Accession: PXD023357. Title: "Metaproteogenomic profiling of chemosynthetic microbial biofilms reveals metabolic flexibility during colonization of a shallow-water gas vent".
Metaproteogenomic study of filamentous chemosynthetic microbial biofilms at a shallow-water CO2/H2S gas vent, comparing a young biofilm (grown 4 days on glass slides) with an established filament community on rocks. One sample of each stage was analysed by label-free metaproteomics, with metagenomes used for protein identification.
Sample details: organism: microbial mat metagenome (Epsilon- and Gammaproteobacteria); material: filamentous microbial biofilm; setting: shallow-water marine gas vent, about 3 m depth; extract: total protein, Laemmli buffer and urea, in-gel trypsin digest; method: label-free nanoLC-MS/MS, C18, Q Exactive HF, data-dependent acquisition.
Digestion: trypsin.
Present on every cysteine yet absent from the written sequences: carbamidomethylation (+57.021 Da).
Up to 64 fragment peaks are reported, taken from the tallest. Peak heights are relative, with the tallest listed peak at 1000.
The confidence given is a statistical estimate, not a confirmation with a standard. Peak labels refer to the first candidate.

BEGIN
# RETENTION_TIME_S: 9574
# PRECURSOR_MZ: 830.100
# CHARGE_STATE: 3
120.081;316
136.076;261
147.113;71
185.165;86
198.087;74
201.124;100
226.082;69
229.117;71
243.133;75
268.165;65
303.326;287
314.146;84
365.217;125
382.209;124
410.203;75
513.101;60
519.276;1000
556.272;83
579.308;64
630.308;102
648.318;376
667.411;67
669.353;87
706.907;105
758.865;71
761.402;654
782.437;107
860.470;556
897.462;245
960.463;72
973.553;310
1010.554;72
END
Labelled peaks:
120.081: immonium F
147.113: y1
201.124: internal LD-CO
226.082: b2-NH3
229.117: internal LD
243.133: internal IE
314.146: b3
410.203: b4-NH3
519.276: y5
556.272: b5
630.308: y6-H2O
648.318: y6
669.353: b6
761.402: y7
782.437: b7
860.470: y8
897.462: b8
973.553: y9
1010.554: b9
Assignment: QNAIELLDLFDNEIVLEPSSTK
Reliability: very high
PTMs: none
Molecular formula: C110H178N26O39
Intensity explained: 75%
Bonds covered: 12 of 21
Measured neutral mass: 2487.278 Da
Stretches of unproven order: Q1-A3, I4-E5, F10-E13, P18-T21